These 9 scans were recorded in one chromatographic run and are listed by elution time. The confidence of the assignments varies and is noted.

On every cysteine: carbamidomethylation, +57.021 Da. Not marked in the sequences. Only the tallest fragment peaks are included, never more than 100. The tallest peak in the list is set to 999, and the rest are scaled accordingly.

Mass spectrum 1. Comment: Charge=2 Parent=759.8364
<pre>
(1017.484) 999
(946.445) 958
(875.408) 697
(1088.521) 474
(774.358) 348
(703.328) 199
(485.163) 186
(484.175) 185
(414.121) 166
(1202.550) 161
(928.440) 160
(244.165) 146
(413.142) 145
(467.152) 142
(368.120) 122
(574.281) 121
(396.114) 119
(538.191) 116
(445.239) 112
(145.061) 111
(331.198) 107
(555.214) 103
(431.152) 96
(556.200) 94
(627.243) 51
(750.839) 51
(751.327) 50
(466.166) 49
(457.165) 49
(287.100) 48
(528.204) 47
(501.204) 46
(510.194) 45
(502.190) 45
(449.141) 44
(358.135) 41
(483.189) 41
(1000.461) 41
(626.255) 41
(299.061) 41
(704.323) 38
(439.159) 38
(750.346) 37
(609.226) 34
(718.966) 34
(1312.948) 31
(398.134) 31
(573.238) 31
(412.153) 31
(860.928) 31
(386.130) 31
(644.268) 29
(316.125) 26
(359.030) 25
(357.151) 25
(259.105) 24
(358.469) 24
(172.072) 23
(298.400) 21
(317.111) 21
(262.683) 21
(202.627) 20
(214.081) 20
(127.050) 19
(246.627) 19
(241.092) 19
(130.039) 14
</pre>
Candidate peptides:
1. SGN[Deamidated]GNAAATAEENSPK, 70%
2. SGNGN[Deamidated]AAATAEENSPK, 25%
Fragment ions for the leading candidate: 127.05 b2-H2O, 145.06 b2, 172.07 int(GN), 244.17 y2, 287.10 int(N[Deamidated]GN), 317.11 b4, 331.20 y3, 358.14 int(N[Deamidated]GNA), 413.14 b5-H2O, 414.12 b5-NH3, 431.15 b5, 445.24 y4, 484.18 b6-H2O, 485.16 b6-NH3, 502.19 b6, 555.21 b7-H2O, 556.20 b7-NH3, 574.28 y5, 626.26 b8-H2O, 627.24 b8-NH3, 644.27 b8, 703.33 y6, 750.84 prec-H2O++, 751.33 prec-NH3++, 774.36 y7, 875.41 y8, 928.44 y9-H2O, 946.45 y9, 1000.46 y10-NH3, 1017.48 y10, 1088.52 y11, 1202.55 y12

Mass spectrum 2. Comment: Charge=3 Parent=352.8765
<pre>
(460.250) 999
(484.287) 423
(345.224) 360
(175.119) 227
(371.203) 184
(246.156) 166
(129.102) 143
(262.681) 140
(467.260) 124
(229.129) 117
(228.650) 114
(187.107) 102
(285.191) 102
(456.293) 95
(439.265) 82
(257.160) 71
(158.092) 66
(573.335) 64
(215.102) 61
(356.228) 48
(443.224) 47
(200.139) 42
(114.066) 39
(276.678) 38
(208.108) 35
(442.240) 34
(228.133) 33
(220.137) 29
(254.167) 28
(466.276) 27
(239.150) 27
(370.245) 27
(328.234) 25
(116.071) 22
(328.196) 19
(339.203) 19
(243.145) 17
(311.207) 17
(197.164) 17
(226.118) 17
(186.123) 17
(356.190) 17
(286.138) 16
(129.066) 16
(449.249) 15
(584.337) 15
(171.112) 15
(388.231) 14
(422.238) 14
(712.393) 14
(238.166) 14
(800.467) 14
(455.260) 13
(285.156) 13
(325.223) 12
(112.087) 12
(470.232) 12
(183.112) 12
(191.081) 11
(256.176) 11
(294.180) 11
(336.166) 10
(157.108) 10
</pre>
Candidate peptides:
1. GAKNILDVAR, 99%
Fragment ions: 112.09 R-NH3 immonium, 129.07 b2, 157.11 y1-H2O, 158.09 y1-NH3, 171.11 int(VA), 175.12 y1, 187.11 int(DV-CO), 200.14 int(AK), 215.10 int(DV), 228.13 int(NI), 229.13 y2-NH3, 239.15 b3-H2O, 243.15 int(KN), 246.16 y2, 257.16 b3, 286.14 int(DVA), 328.20 y3-NH3, 345.22 y3, 356.23 int(KNI), 371.20 b4, 442.24 y4-H2O, 443.22 y4-NH3, 456.29 a5, 460.25 y4, 466.28 b5-H2O, 467.26 b5-NH3, 484.29 b5, 573.34 y5, 712.39 b7, 800.47 y7

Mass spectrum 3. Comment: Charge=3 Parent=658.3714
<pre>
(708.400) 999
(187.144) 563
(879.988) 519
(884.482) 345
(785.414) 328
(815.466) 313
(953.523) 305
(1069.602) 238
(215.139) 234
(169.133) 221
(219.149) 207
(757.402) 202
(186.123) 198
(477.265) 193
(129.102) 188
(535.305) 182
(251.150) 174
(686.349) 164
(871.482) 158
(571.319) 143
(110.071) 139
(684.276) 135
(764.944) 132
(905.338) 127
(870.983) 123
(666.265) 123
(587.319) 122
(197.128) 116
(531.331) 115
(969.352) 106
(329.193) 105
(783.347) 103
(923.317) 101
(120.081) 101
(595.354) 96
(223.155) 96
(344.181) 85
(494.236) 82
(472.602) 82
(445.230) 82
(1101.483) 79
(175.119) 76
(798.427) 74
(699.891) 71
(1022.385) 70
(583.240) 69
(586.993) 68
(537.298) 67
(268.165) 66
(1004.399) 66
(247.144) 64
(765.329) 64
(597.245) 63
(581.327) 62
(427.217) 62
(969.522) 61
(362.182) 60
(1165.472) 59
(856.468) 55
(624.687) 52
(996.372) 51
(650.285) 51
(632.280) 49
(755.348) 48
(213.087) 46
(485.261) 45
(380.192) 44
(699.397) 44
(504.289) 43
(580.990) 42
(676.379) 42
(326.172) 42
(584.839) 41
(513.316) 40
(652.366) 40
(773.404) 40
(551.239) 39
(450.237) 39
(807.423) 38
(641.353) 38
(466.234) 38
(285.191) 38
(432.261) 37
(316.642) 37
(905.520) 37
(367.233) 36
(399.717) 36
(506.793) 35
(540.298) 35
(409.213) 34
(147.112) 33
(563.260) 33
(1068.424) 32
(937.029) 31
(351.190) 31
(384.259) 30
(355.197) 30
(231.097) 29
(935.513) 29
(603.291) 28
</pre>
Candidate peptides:
1. TLETLPEKSVVGTSSLRR, 90%
Fragment ions: 175.12 y1, 187.14 a2, 197.13 b2-H2O, 215.14 b2, 326.17 b3-H2O, 344.18 b3, 355.20 int(PEK), 427.22 b4-H2O, 445.23 b4, 531.33 y4, 540.30 b5-H2O, 586.99 y16+++, 595.35 y11++, 624.69 y17+++, 652.37 prec-H2O+++, 699.40 y13-H2O++, 699.89 y13-NH3++, 708.40 y13++, 764.94 y14++, 815.47 y15++, 870.98 y16-H2O++, 871.48 y16-NH3++, 879.99 y16++

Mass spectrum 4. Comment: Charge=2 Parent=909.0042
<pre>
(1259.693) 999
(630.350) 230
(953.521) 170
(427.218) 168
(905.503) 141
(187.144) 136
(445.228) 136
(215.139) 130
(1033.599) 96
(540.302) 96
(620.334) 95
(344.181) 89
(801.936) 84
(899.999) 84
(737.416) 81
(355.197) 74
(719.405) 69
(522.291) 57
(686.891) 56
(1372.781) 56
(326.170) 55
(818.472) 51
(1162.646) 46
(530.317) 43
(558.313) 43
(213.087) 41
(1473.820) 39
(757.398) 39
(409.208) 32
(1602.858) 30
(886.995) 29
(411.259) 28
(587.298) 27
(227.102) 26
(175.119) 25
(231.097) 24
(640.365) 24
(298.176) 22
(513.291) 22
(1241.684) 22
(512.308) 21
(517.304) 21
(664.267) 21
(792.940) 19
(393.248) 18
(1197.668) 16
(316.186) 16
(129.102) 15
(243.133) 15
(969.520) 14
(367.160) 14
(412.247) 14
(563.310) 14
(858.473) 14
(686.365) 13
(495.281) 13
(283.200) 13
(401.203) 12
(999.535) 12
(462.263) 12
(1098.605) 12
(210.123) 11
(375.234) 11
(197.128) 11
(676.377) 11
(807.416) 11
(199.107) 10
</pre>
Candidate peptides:
1. TLETLPEKSVVGTSSLR, 99%
Fragment ions: 175.12 y1, 187.14 a2, 197.13 b2-H2O, 199.11 int(PE-CO), 213.09 int(ET-H2O), 215.14 b2, 227.10 int(PE), 231.10 int(ET), 243.13 int(LE), 316.19 a3, 326.17 b3-H2O, 344.18 b3, 355.20 int(PEK), 375.23 y3, 427.22 b4-H2O, 445.23 b4, 462.26 y4, 517.30 y10++, 530.32 a5, 540.30 b5-H2O, 558.31 b5, 563.31 y5, 620.33 y6, 630.35 y12++, 640.37 int(PEKSVV), 686.89 y13++, 719.41 y7, 737.42 y14++, 801.94 y15++, 818.47 y8, 858.47 y16++, 900.00 prec-H2O++, 905.50 y9, 999.54 b9, 1033.60 y10, 1098.61 b10, 1162.65 y11, 1197.67 b11, 1241.68 y12-H2O, 1259.69 y12, 1372.78 y13, 1473.82 y14, 1602.86 y15

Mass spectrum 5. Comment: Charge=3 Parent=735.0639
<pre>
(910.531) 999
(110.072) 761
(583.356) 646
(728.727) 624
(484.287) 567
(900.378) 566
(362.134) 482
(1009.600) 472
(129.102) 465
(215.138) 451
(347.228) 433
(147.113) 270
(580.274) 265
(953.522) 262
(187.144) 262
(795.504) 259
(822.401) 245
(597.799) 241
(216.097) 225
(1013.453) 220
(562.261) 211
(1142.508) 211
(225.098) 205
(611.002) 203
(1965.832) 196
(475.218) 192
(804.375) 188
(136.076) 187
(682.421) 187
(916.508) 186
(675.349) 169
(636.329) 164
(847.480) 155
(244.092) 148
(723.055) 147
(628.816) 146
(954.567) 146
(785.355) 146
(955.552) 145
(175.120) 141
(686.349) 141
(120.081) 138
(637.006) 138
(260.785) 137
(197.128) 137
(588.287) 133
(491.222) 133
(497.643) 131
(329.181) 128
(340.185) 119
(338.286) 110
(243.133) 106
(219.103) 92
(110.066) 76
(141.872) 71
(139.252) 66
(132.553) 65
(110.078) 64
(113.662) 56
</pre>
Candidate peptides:
1. ELEHALEKNEVDLVVHSLK at M+1, 90%
Fragment ions: 110.07 H immonium, 129.10 y1-H2O, 147.11 y1, 215.14 a2, 216.10 int(NE-CO), 225.10 int(HS), 243.13 b2, 244.09 int(NE), 347.23 y3, 484.29 y4, 491.22 b4-H2O, 562.26 b5-H2O, 580.27 b5, 583.36 y5, 588.29 b10-H2O++, 611.00 y16+++, 675.35 b6-H2O, 682.42 y6, 728.73 prec-H2O+++, 795.50 y7, 804.38 b7-H2O, 822.40 b7, 847.48 y15++, 910.53 y8, 1009.60 y9

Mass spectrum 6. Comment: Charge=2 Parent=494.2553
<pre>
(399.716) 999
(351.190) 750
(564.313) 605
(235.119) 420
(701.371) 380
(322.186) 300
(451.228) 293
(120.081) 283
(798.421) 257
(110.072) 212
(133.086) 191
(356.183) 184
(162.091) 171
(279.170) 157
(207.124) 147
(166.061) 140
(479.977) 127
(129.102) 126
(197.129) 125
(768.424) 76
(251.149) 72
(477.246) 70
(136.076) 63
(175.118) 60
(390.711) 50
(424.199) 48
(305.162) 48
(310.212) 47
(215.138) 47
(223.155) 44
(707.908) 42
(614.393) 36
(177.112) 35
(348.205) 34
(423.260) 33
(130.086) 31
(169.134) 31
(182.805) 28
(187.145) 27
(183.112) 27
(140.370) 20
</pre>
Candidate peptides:
1. [Acetyl]-FPHLEFR, 99%
Fragment ions: 110.07 H immonium, 120.08 F immonium, 162.09 a1, 175.12 y1, 207.12 int(PH-CO), 223.16 int(HL-CO), 235.12 int(PH), 251.15 int(HL), 305.16 y2-NH3, 322.19 y2, 348.21 int(PHL), 351.19 y5++, 390.71 y6-H2O++, 399.72 y6++, 424.20 b3, 451.23 y3, 477.25 int(PHLE), 564.31 y4, 701.37 y5, 798.42 y6

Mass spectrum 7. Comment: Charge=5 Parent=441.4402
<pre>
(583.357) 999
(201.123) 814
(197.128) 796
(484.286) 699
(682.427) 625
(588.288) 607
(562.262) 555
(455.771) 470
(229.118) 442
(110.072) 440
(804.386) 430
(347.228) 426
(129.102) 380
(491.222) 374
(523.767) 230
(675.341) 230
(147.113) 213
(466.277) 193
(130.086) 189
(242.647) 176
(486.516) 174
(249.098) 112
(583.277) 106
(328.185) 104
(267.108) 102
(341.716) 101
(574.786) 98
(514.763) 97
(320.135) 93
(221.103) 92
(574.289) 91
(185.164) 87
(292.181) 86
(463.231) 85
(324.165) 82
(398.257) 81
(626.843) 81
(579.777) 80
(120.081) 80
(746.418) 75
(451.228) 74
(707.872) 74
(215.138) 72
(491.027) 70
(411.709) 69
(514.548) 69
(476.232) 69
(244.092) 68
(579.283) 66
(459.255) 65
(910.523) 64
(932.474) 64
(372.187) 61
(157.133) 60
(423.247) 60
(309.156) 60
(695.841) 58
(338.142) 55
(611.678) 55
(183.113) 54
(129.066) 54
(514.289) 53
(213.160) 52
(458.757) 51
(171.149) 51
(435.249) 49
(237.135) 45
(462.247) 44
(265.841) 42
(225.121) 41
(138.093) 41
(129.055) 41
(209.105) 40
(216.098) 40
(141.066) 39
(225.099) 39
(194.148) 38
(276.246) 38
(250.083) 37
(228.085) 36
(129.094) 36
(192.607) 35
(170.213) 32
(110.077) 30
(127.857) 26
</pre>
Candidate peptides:
1. ELEHALEKNEVDLVVHSLK at M+1, 90%
Fragment ions: 110.07 H immonium, 129.10 y1-H2O, 130.09 y1-NH3, 147.11 y1, 183.11 int(SL-H2O), 185.16 int(LV-CO), 201.12 int(SL), 209.11 int(HA), 213.16 int(LV), 215.14 a2, 216.10 int(NE-CO), 225.10 int(HS), 225.12 b2-H2O, 229.12 int(EV), 237.14 int(VH), 242.65 y4++, 244.09 int(NE), 249.10 int(EH-H2O), 265.84 y7+++, 267.11 int(EH), 292.18 y5++, 324.17 int(VHS), 328.19 int(VDL), 341.72 y6++, 347.23 y3, 372.19 int(EKN), 398.26 y7++, 411.71 b7++, 451.23 int(LEHA), 455.77 y8++, 466.28 y4-H2O, 484.29 y4, 491.22 b4-H2O, 523.77 b9-H2O++, 562.26 b5-H2O, 583.36 y5, 588.29 b10-H2O++, 626.84 y11++, 675.34 b6-H2O, 682.43 y6, 746.42 y13-H2O++, 804.39 b7-H2O, 910.52 y8, 932.47 b8-H2O

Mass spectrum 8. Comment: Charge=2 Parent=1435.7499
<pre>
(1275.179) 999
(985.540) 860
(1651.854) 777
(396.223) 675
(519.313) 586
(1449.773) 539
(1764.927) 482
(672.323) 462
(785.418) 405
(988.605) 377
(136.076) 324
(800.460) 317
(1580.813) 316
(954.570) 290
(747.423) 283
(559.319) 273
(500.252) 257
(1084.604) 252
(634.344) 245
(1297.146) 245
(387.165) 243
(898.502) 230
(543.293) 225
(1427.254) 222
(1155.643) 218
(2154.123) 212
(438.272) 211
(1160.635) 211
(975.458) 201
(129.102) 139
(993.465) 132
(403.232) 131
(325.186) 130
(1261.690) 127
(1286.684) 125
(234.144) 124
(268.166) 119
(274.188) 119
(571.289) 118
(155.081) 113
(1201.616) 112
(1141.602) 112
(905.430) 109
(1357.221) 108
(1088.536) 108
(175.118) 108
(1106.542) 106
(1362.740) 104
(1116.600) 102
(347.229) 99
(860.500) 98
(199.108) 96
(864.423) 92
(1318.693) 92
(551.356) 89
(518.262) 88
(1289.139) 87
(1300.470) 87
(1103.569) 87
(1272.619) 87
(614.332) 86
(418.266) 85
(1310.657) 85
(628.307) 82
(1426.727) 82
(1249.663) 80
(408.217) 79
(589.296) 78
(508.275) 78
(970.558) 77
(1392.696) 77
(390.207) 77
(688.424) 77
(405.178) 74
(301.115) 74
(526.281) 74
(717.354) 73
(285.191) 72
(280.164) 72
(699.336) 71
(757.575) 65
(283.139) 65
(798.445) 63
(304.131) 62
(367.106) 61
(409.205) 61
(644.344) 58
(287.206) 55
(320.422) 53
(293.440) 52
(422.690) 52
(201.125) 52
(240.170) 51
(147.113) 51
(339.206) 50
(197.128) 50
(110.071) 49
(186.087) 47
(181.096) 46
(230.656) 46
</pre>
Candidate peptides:
1. ASYPGLQFEIIAMSTTGDKILDTALSK, 99%
Fragment ions: 129.10 y1-H2O, 136.08 Y immonium, 147.11 y1, 155.08 int(PG), 201.13 int(LS), 234.14 y2, 268.17 int(PGL), 304.13 b3-H2O, 347.23 y3, 387.17 int(QFE-H2O), 396.22 int(PGLQ), 405.18 int(QFE), 418.27 y4, 518.26 int(LQFE), 519.31 y5, 543.29 int(PGLQF), 571.29 b6-H2O, 589.30 b6, 634.34 y6, 699.34 b7-H2O, 717.35 b7, 747.42 y7, 860.50 y8, 864.42 b8, 975.46 b9-H2O, 988.61 y9, 993.47 b9, 1088.54 b10-H2O, 1106.54 b10, 1141.60 y21++, 1160.64 y11, 1201.62 b11-H2O, 1261.69 y12, 1275.18 y24++, 1310.66 b25-NH3++, 1362.74 y13, 1426.73 prec-H2O++, 1449.77 y14, 1580.81 y15, 1651.85 y16, 1764.93 y17, 2154.12 y20

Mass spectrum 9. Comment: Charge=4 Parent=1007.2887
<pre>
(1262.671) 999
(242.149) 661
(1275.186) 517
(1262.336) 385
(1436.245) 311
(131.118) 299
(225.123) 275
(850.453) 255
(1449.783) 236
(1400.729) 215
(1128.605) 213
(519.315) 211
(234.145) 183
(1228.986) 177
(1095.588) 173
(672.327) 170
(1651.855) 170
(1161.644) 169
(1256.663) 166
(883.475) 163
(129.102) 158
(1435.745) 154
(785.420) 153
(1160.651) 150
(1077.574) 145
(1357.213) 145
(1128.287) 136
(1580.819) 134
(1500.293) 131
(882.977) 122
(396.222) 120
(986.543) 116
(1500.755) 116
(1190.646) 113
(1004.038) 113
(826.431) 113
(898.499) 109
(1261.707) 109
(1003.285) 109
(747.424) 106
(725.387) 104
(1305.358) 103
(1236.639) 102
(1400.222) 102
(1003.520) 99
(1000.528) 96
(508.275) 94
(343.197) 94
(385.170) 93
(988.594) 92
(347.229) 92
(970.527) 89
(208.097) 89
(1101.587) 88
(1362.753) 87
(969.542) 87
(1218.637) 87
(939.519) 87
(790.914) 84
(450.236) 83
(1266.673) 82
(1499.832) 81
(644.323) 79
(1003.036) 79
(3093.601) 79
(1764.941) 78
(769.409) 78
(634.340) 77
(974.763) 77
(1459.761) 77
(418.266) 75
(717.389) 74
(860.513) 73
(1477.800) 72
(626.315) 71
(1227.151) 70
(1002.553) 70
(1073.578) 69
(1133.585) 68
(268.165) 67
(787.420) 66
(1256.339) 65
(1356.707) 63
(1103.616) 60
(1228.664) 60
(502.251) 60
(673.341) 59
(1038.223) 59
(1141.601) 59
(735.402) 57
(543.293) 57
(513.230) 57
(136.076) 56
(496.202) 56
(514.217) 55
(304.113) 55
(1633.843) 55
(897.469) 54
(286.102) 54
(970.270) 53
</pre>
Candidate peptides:
1. IQTDSVVATLKASYPGLQFEIIAMSTTGDKILDTALSK, 99%
Fragment ions: 129.10 y1-H2O, 136.08 Y immonium, 225.12 b2-NH3, 234.15 y2, 242.15 b2, 268.17 int(PGL), 286.10 int(TDS-H2O), 304.11 int(TDS), 343.20 b3, 347.23 y3, 396.22 int(PGLQ), 418.27 y4, 450.24 int(KASY), 519.32 y5, 543.29 int(PGLQF), 626.32 b6-H2O, 634.34 y6, 644.32 b6, 725.39 y14++, 747.42 y7, 790.91 y15++, 826.43 y16++, 850.45 y24+++, 860.51 y8, 882.98 y17++, 883.48 y17++ 13C, 897.47 b9-H2O, 939.52 y18++, 988.59 y9, 1003.04 prec-NH3++++, 1003.29 prec-NH3++++ 13C, 1004.04 y19++, 1077.57 y20++, 1103.62 y10, 1128.29 y32+++, 1141.60 y21++, 1160.65 y11, 1161.64 y11 13C, 1228.66 y35+++, 1261.71 y12, 1262.34 y36+++, 1262.67 y36+++ 13C, 1266.67 y24-NH3++, 1275.19 y24++, 1356.71 y25++, 1357.21 y25++ 13C, 1362.75 y13, 1400.22 y26++, 1400.73 y26++ 13C, 1435.75 y27++, 1436.25 y27++ 13C, 1449.78 y14, 1459.76 b14-H2O, 1477.80 b14, 1580.82 y15, 1633.84 y16-H2O, 1651.86 y16, 1764.94 y17

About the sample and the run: The biological material was derived from Homo sapiens. Enzymatic digestion was performed using trypsin. Fragmentation = HCD.